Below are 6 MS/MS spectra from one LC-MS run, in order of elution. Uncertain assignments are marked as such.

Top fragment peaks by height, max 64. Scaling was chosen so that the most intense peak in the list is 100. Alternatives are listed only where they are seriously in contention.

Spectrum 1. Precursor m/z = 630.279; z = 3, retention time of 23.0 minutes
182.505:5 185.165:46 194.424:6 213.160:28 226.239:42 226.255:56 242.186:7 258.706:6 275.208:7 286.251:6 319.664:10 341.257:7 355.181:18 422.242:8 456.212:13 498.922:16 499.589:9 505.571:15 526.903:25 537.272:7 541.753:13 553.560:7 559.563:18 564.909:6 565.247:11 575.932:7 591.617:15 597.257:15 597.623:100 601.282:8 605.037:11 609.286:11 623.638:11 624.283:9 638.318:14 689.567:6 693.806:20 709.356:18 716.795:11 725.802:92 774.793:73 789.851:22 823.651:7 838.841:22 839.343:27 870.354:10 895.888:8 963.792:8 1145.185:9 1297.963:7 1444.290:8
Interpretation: VLKPES(ph)EDSDATDM(ox)KK, fairly confident / VLKPESEDS(ph)DATDM(ox)KK, doubtful
Same sequence; the site is what is uncertain.
Assigned peaks, taking the likeliest candidate: 185.17: a2, 213.16: b2, 242.19: LK internal, 275.21: y2, 319.66: y5^2+, 341.26: b3, 355.18: y6^2+, 422.24: y3, 456.21: y8^2+, 537.27: y4, 541.75: b10-H3PO4^2+, 559.56: y14^3+, 597.26: y15^3+, 597.62: prec-H3PO4^3+, 624.28: prec-H2O^3+, 638.32: y5, 709.36: y6, 725.80: y13-H3PO4^2+, 774.79: y13^2+, 789.85: y14-H3PO4^2+, 838.84: y14^2+, 839.34: y14^2+ 13C

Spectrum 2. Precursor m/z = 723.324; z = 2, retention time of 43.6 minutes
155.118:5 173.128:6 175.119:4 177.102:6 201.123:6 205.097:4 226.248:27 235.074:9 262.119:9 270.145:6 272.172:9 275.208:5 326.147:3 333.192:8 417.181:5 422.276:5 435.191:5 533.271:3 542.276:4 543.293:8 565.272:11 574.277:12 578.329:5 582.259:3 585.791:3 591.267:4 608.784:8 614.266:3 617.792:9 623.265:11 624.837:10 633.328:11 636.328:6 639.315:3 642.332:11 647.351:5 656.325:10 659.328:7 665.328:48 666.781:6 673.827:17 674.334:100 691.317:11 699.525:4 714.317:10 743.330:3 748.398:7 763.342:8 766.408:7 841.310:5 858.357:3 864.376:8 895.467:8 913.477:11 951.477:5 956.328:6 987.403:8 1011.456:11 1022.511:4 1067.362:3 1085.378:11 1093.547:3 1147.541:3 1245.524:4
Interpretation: LSSM(ox)FTSSS(ph)FKK, tentative / LSSM(ox)FTSS(ph)SFKK, doubtful / LSSM(ox)FTS(ph)SSFKK, doubtful
Same sequence; the site is what is uncertain.
Assigned peaks, taking the likeliest candidate: 173.13: a2, 201.12: b2, 235.07: SM(ox) internal, 270.15: b3-H2O, 275.21: y2, 417.18: b4-H2O, 422.28: y3, 435.19: b4, 574.28: y10-H3PO4^2+, 578.33: y5-H3PO4, 582.26: b5, 591.27: y10-CH4SO^2+, 617.79: y11-H3PO4^2+, 623.27: y10^2+, 666.78: y11^2+, 674.33: prec-H3PO4^2+, 714.32: prec-H2O^2+, 763.34: y6, 766.41: y7-H3PO4, 913.48: y8-H3PO4, 1011.46: y8, 1147.54: y10-H3PO4, 1245.52: y10

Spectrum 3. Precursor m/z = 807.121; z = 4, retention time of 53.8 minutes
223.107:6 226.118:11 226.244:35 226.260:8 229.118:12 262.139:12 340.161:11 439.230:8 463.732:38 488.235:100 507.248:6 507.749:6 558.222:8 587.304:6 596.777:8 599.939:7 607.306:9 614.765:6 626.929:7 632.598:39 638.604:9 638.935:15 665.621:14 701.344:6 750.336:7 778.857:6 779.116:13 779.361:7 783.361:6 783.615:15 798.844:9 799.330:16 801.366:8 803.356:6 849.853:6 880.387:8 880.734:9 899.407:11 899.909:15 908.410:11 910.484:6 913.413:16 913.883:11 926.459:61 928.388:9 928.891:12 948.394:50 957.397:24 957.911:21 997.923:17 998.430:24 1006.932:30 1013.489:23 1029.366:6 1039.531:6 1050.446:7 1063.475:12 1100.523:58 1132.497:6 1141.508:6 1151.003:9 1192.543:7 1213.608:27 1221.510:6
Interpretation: KHDVTQKYS(ph)DEADTQSVISSPQNVPEDK, tentative / KHDVT(ph)QKYSDEADTQSVISSPQNVPEDK, doubtful / KHDVTQKY(ph)SDEADTQSVISSPQNVPEDK, doubtful
Same sequence; the site is what is uncertain.
Assigned peaks, taking the likeliest candidate: 226.12: PQ internal, 262.14: y2, 340.16: PQN internal, 439.23: PQNV internal, 463.73: y8^2+, 488.24: y4, 507.25: y9^2+, 507.75: y9^2+ 13C, 587.30: y5, 607.31: y11^2+, 638.60: b16^3+, 638.94: b16^3+ 13C, 701.34: y6, 750.34: b13-H3PO4^2+, 799.33: b13^2+, 849.85: b14^2+, 880.39: b23^3+, 908.41: b16-H3PO4^2+, 913.41: b24^3+, 913.88: b15^2+, 926.46: y8, 948.39: b16-H2O^2+, 957.40: b16^2+, 997.92: b17-H2O^2+, 998.43: b17-H2O^2+ 13C, 1006.93: b17^2+, 1013.49: y9, 1063.48: b18^2+, 1100.52: y10, 1141.51: b20-H2O^2+, 1213.61: y11

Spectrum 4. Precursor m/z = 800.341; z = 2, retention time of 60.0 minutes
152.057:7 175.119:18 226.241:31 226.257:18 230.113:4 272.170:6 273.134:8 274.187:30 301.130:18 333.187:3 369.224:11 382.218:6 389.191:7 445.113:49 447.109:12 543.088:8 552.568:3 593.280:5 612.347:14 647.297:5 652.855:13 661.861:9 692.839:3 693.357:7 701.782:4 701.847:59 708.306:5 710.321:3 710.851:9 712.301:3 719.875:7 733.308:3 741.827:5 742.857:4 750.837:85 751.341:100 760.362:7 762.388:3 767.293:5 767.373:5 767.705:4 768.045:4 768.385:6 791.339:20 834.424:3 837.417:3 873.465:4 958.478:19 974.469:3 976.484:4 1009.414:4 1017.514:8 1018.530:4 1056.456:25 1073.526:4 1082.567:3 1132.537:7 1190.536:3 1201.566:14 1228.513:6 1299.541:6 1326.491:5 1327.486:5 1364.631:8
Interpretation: HYS(ph)DGSLLEEDVR, confident
Assigned peaks: 175.12: y1, 273.13: a2, 274.19: y2, 301.13: b2, 647.30: y5, 751.34: prec-H3PO4^2+, 791.34: prec-H2O^2+, 873.47: y7, 1017.51: y9, 1132.54: y10, 1201.57: y11-H3PO4, 1228.51: b11-H3PO4, 1299.54: y11, 1326.49: b11, 1327.49: b11 13C, 1364.63: y12-H3PO4

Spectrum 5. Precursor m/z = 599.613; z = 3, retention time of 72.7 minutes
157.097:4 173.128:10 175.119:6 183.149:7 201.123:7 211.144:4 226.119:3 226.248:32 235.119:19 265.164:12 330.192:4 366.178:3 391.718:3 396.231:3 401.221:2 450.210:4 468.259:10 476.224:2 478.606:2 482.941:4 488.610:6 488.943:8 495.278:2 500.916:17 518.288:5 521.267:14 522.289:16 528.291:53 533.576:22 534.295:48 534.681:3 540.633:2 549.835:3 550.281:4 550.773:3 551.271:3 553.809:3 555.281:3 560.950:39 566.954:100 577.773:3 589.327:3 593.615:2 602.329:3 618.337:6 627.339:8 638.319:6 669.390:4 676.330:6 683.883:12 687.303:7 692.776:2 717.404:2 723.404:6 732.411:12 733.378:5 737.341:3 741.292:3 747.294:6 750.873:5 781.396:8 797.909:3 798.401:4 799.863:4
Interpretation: HPLFAIS(ph)APSS(ph)PTRR, leaning / HPLFAIS(ph)APS(ph)SPTRR, doubtful
Same sequence; the site is what is uncertain.
Assigned peaks, taking the likeliest candidate: 175.12: y1, 235.12: b2, 265.16: y4^2+, 330.19: b3-H2O, 391.72: y7-H3PO4^2+, 450.21: b8-H2O^2+, 476.22: y8^2+, 495.28: b4, 566.95: prec-H3PO4^3+, 593.62: prec-H2O^3+, 676.33: y12-H3PO4^2+, 781.40: y14-H3PO4^2+

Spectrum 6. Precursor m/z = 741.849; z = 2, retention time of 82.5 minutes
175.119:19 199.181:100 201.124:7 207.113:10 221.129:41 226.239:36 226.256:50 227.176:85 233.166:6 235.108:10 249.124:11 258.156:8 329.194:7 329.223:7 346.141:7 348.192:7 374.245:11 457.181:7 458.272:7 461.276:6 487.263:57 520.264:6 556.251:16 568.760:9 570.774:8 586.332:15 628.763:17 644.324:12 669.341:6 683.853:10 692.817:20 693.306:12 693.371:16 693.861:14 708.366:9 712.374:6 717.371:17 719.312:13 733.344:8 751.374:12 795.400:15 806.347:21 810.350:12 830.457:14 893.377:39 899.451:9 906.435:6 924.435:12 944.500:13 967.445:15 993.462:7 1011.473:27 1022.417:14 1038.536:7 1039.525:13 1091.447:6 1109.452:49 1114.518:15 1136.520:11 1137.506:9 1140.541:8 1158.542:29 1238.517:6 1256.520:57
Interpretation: LLFSESSYVTT(ph)R, fairly confident / LLFSESSYVT(ph)TR, doubtful
Same sequence; the site is what is uncertain.
Assigned peaks, taking the likeliest candidate: 175.12: y1, 199.18: a2, 201.12: VT internal, 207.11: FS-CO internal, 227.18: b2, 235.11: FS internal, 258.16: y2-H3PO4, 348.19: LFS internal, 374.25: b3, 457.18: y3, 458.27: y4-H3PO4, 461.28: b4, 556.25: y4, 628.76: y10^2+, 708.37: y6-H3PO4, 719.31: y5, 795.40: y7-H3PO4, 806.35: y6, 893.38: y7, 924.44: y8-H3PO4, 1011.47: y9-H3PO4, 1022.42: y8, 1091.45: y9-H2O, 1109.45: y9, 1158.54: y10-H3PO4, 1238.52: y10-H2O, 1256.52: y10

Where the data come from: This sample is of Arabidopsis thaliana origin. Recorded for this sample: strain: Col-0; genotype: wild type; material: root; treatment: abscisic acid (ABA); dose: 50 µM; time: 0 min; extract: phosphopeptide enrichment (HAMMOC). Protease: trypsin. Data were collected with HCD fragmentation on Q Exactive.